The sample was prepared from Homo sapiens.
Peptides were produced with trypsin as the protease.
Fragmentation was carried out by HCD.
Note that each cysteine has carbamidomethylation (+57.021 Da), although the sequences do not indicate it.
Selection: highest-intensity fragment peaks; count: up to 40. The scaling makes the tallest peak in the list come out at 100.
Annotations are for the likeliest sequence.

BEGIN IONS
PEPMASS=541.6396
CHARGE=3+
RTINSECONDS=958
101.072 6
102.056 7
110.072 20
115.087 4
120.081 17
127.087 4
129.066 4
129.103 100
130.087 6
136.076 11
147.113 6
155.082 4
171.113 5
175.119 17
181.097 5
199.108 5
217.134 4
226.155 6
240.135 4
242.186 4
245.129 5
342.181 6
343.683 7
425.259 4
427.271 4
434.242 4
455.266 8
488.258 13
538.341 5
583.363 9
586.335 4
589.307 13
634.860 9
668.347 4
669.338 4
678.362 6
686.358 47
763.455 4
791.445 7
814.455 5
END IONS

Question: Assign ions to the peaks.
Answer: 175.119 y1 | 488.258 y5 | 589.307 y6 | 686.358 y7 | 343.683 y7++ | 814.455 y8 | 586.335 y11++ | 634.860 y12++ | 668.347 y7-H2O | 669.338 y7-NH3 | 455.266 y9-H2O++ | 434.242 b4-H2O | 678.362 b6-H2O | 791.445 b7-H2O | 102.056 a1 | 199.108 a2 | 129.066 int GA | 217.134 int PF-CO | 226.155 int PK | 242.186 int LK | 245.129 int PF | 342.181 int PPF | 583.363 int PPFLK | 101.072 Q immonium | 120.081 F immonium

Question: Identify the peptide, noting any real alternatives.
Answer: EPKPPFLKPTGAGQR
ID confidence: 99%